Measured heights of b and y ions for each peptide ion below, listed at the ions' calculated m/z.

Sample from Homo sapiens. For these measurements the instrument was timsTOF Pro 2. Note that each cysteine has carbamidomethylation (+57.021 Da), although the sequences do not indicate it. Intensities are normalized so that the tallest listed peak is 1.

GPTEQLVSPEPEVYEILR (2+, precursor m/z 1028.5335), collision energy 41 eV
m/z:385.172, ab:0.40, assignment:b4
m/z:513.230, ab:0.41, assignment:b5
m/z:626.314, ab:0.44, assignment:b6
m/z:693.393, ab:0.54, assignment:y5
m/z:725.383, ab:0.83, assignment:b7
m/z:812.415, ab:0.38, assignment:b8
m/z:921.504, ab:0.26, assignment:y7
m/z:1018.557, ab:0.34, assignment:y8
m/z:1038.510, ab:0.35, assignment:b10
m/z:1147.599, ab:0.13, assignment:y9
m/z:1244.652, ab:0.29, assignment:y10
m/z:1331.684, ab:1.00, assignment:y11
m/z:1363.674, ab:0.27, assignment:b13
m/z:1430.753, ab:0.14, assignment:y12

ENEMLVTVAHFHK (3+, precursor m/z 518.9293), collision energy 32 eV
m/z:284.172, ab:0.50, assignment:y2
m/z:420.230, ab:1.00, assignment:y7++
m/z:431.240, ab:0.29, assignment:y3
m/z:504.176, ab:0.64, assignment:b4
m/z:526.306, ab:0.79, assignment:y9++
m/z:568.299, ab:0.59, assignment:y4
m/z:591.826, ab:0.78, assignment:y10++
m/z:617.260, ab:0.40, assignment:b5
m/z:639.336, ab:0.52, assignment:y5
m/z:716.328, ab:0.44, assignment:b6
m/z:738.405, ab:0.67, assignment:y6
m/z:817.376, ab:0.10, assignment:b7
m/z:839.452, ab:0.64, assignment:y7
m/z:938.521, ab:0.55, assignment:y8
m/z:1051.605, ab:0.48, assignment:y9

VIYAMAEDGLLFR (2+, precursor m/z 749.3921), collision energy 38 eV
m/z:213.160, ab:0.70, assignment:b2
m/z:376.223, ab:0.33, assignment:b3
m/z:435.271, ab:0.53, assignment:y3
m/z:447.260, ab:0.33, assignment:b4
m/z:578.301, ab:0.58, assignment:b5
m/z:605.377, ab:0.53, assignment:y5
m/z:649.338, ab:0.50, assignment:b6
m/z:720.404, ab:0.81, assignment:y6
m/z:778.380, ab:0.89, assignment:b7
m/z:849.446, ab:0.44, assignment:y7
m/z:920.484, ab:0.54, assignment:y8
m/z:1051.524, ab:1.00, assignment:y9
m/z:1122.561, ab:0.22, assignment:y10
m/z:1285.625, ab:0.31, assignment:y11

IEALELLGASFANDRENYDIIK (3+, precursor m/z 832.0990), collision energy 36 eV
m/z:243.134, ab:0.45, assignment:b2
m/z:260.197, ab:0.05, assignment:y2
m/z:314.171, ab:1.00, assignment:b3
m/z:556.298, ab:0.35, assignment:b5
m/z:651.371, ab:0.14, assignment:y5
m/z:669.382, ab:0.36, assignment:b6
m/z:782.466, ab:0.51, assignment:b7
m/z:792.886, ab:0.29, assignment:y13++
m/z:828.405, ab:0.62, assignment:y14++
m/z:839.487, ab:0.21, assignment:b8
m/z:856.916, ab:0.39, assignment:y15++
m/z:894.457, ab:0.17, assignment:y7
m/z:913.458, ab:0.23, assignment:y16++
m/z:970.000, ab:0.20, assignment:y17++
m/z:997.556, ab:0.26, assignment:b10
m/z:1034.521, ab:0.70, assignment:y18++
m/z:1050.558, ab:0.11, assignment:y8
m/z:1091.063, ab:0.30, assignment:y19++
m/z:1126.582, ab:0.49, assignment:y20++
m/z:1191.103, ab:0.73, assignment:y21++

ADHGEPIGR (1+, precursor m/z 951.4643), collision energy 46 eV
m/z:324.130, ab:0.96, assignment:b3
m/z:381.152, ab:0.63, assignment:b4
m/z:510.194, ab:1.00, assignment:b5
m/z:628.341, ab:0.23, assignment:y6
m/z:765.400, ab:0.53, assignment:y7
m/z:777.353, ab:0.78, assignment:b8